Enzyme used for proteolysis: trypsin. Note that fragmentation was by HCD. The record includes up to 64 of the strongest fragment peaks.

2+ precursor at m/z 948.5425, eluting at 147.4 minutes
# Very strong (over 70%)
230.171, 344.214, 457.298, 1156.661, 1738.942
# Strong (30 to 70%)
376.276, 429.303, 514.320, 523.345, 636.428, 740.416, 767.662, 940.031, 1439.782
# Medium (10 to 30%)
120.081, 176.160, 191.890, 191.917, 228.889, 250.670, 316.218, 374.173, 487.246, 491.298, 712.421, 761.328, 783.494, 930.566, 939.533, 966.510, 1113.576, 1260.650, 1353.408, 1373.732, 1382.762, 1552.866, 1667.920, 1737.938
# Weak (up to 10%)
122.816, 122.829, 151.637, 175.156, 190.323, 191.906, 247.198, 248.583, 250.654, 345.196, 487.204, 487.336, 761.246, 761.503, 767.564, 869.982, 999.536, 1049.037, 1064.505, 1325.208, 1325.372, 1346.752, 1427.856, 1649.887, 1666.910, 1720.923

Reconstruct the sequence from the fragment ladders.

The neutral mass of the precursor (m/z 948.5425, 2+) is 1895.070 Da.

For the y series, read from the C-terminus and start from water plus a proton (19.018):
y1 376.276: +357.258 = K(+229.16)
y2 523.345: +147.069 = F
y3 636.428: +113.083 = L/I
y4 783.494: +147.066 = F
y5 930.566: +147.072 = F
y7 1156.661: +226.095 = a gap, perhaps E + P
y9 1382.762: +226.101 = a gap, perhaps E + P
y10 1439.782: +57.020 = G
y11 1552.866: +113.084 = L/I
Mass difference, last y ion to MH+: 343.21 = N with the terminal +229.16

b series, N-terminal end first, starting from the mass of a proton (1.007):
b1 344.214: +343.207 = N with the terminal +229.16
b2 457.298: +113.084 = L/I
b3 514.320: +57.022 = G
b5 740.416: +226.096 = a gap, perhaps E + P
b7 966.510: +226.094 = a gap, perhaps E + P
b8 1113.576: +147.066 = F
b9 1260.650: +147.074 = F
b10 1373.732: +113.082 = L/I
What remains between the final b ion and the whole peptide (MH+, less water)? 504.34 = a gap, perhaps F + K(+229.16)

Putting the steps together: (+229.16)-NLG<226.096><226.094>FFLFK(+229.16). This is not a full sequence. L stands for leucine or isoleucine, which have the same mass.

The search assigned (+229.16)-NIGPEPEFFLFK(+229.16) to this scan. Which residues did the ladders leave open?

The gap of 226.096 is PE, calculated 226.095.
The gap of 226.094 is PE, calculated 226.095.
The whole peptide comes to 1895.060 Da, against 1895.070 measured.

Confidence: very strong, 99%
Fragment assignments: imm. F 120.081; intact tag 230.171; a1 316.218; b1 344.214; PEF internal 374.173; y1 376.276; a2 429.303; b2 457.298; b3 514.320; y2 523.345; y3 636.428; a5 712.421; b5 740.416; y4 783.494; y5 930.566; precursor-H2O²⁺ 939.533; precursor-NH3²⁺ 940.031; b7 966.510; b8 1113.576; y7 1156.661; b9 1260.650; b10 1373.732; y9 1382.762; y10 1439.782; y11 1552.866